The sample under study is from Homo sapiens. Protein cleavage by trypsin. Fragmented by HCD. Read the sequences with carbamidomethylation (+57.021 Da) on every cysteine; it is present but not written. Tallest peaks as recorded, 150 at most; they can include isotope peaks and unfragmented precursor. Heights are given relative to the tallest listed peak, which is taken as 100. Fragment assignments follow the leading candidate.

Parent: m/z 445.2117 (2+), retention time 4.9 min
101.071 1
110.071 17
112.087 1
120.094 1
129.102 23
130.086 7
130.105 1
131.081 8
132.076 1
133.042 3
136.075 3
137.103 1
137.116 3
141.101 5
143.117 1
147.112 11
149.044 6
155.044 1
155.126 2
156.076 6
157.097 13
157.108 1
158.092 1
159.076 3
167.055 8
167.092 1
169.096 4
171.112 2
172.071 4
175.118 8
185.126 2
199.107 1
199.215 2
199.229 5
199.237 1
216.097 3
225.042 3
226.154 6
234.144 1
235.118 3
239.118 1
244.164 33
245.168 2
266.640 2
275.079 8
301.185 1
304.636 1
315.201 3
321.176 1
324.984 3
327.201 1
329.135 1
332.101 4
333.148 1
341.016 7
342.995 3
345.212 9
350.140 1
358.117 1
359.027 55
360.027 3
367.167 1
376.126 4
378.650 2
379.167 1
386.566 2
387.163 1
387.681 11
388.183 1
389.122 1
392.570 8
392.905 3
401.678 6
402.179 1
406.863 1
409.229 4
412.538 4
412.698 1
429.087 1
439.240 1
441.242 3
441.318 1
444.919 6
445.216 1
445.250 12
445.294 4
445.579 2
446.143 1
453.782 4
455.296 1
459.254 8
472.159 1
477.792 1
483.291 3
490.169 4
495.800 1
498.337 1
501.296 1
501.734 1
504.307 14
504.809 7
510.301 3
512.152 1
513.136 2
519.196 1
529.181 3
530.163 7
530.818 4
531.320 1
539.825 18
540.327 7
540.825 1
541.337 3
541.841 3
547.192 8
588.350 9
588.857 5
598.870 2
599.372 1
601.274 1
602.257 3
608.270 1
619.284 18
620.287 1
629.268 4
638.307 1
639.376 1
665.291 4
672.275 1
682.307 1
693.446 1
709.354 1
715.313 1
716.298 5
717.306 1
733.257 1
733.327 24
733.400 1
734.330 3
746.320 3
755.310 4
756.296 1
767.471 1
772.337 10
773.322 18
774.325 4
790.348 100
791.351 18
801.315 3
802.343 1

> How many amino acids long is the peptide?
Its length is 8 residues.

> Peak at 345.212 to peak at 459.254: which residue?
A difference of 114.042 is observed; it matches asparagine (N), residue mass 114.043.

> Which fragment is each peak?
147.11 -> y1; 244.16 -> y2; 345.21 -> y3; 459.25 -> y4; 619.28 -> y5; 733.33 -> y6; 367.17 -> y6²⁺; 790.35 -> y7; 157.10 -> b2; 130.09 -> y1-NH3; 226.15 -> y2-H2O; 327.20 -> y3-H2O; 441.24 -> y4-H2O; 601.27 -> y5-H2O; 602.26 -> y5-NH3; 715.31 -> y6-H2O; 716.30 -> y6-NH3; 772.34 -> y7-H2O; 773.32 -> y7-NH3; 387.16 -> y7-NH3²⁺; 129.10 -> a2; 171.11 -> int. TP-CO; 172.07 -> int. GN; 199.11 -> int. TP; 216.10 -> int. NT; 275.08 -> int. NC; 332.10 -> int. GNC; 358.12 -> int. CNT-H2O; 376.13 -> int. CNT; 389.12 -> int. NCN; 446.14 -> int. GNCN; 490.17 -> int. NCNT; 133.04 -> imm(C(cam)); 130.11 -> a2+i; 245.17 -> y2+i; 620.29 -> y5+i; 717.31 -> y6-NH3+i; 734.33 -> y6+i; 774.33 -> y7-NH3+i; 791.35 -> y7+i

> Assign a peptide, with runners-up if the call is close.
  VGNCNTPK - high

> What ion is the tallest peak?
m/z 790.348 is assigned as y7, that is, the last 7 residues (GNCNTPK), charge 1+.

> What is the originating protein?
Acyl-CoA-binding domain-containing protein 6 (ACBD6, Q9BR61), residues 77 to 84.

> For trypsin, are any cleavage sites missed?
Missed sites: 0.

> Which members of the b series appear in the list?
b2.